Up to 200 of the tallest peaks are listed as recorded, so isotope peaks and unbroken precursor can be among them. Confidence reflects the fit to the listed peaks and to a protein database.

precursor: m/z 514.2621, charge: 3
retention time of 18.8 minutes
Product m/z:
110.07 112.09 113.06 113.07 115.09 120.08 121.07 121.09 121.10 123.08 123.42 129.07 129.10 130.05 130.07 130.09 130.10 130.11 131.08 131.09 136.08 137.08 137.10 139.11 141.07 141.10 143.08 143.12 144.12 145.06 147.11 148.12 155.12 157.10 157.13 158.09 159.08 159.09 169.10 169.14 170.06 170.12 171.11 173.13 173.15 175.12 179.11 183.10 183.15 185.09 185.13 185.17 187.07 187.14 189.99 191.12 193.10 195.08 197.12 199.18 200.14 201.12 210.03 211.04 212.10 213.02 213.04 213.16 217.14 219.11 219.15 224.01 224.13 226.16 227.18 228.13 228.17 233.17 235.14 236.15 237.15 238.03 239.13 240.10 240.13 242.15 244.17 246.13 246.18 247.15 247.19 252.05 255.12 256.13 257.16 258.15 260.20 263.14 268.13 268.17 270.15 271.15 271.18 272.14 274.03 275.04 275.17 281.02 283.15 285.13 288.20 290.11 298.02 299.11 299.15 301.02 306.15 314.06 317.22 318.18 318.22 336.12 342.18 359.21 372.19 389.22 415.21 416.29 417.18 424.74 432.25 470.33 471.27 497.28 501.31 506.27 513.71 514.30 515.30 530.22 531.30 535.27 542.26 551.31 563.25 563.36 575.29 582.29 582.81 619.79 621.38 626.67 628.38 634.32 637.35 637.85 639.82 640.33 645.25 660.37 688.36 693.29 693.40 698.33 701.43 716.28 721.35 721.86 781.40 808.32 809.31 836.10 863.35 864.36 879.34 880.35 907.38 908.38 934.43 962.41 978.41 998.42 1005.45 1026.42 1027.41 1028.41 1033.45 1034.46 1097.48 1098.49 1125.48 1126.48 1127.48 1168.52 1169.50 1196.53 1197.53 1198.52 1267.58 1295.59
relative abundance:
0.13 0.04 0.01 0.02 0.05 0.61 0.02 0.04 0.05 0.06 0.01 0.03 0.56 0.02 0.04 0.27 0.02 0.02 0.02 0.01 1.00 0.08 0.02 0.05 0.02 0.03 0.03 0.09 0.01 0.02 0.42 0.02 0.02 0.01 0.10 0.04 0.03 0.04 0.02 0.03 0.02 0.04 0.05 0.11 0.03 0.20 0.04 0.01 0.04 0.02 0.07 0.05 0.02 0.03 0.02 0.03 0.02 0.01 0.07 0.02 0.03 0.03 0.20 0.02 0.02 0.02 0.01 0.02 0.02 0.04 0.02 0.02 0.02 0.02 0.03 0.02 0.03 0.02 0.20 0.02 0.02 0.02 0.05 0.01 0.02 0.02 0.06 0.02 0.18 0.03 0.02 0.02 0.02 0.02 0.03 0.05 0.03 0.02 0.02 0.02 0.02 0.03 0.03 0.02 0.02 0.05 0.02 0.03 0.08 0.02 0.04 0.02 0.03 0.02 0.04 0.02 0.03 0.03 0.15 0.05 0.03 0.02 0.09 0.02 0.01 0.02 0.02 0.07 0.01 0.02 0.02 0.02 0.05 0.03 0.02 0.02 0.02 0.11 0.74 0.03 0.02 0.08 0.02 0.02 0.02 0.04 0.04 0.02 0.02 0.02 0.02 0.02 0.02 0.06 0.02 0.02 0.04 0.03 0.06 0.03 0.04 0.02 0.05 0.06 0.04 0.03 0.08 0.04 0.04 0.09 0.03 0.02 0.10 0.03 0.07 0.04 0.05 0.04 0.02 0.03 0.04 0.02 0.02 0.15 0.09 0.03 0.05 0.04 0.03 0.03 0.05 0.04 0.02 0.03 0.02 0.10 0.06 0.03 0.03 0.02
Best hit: VYDREEDAFVAVK
Conf.: 99%
Modifications: none; Monoisotopic mass: 1539.7569 Da; Mass error: +4.9 ppm; Explained intensity: 38%; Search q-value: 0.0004; Protein: Dihydroxy-acid dehydratase (ilvD, A0A0K2GGT9); Position in protein: 410-422; Organism: Nitrospira moscoviensis; Measured neutral mass: 1539.764 Da; Residues the ladder does not order: D3-D7
Assigned peaks: [(112.09, "imm R-NH3"), (120.08, "imm F"), (121.09, "imm F isotope"), (129.10, "y(1)-H2O"), (130.09, "y(1)-NH3"), (136.08, "imm Y"), (137.08, "imm Y isotope"), (147.11, "y(1)"), (148.12, "y(1) isotope"), (228.17, "y(2)-H2O"), (235.14, "a(2)"), (236.15, "a(2) isotope"), (246.18, "y(2)"), (247.19, "y(2) isotope"), (263.14, "b(2)"), (317.22, "y(3)"), (318.18, "internal AFV"), (318.22, "y(3) isotope"), (389.22, "internal AFVA"), (416.29, "y(4)"), (530.22, "internal DREE"), (563.36, "y(5)"), (639.82, "y(11)++"), (640.33, "y(11)++ isotope"), (721.35, "y(12)++"), (721.86, "y(12)++ isotope"), (907.38, "b(7)"), (978.41, "b(8)"), (1295.59, "b(11)")]

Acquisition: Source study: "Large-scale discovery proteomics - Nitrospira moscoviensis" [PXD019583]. Sample species: Nitrospira moscoviensis. Conditions of this sample: strain: M-1; genome: NZ_CP011801.1; material: cells; medium: NOB mineral salts medium with nitrite; setting: membrane bioreactor, steady state; extract: membrane protein fraction (DDM solubilised). The sample was digested using trypsin. Instrument = Q Exactive.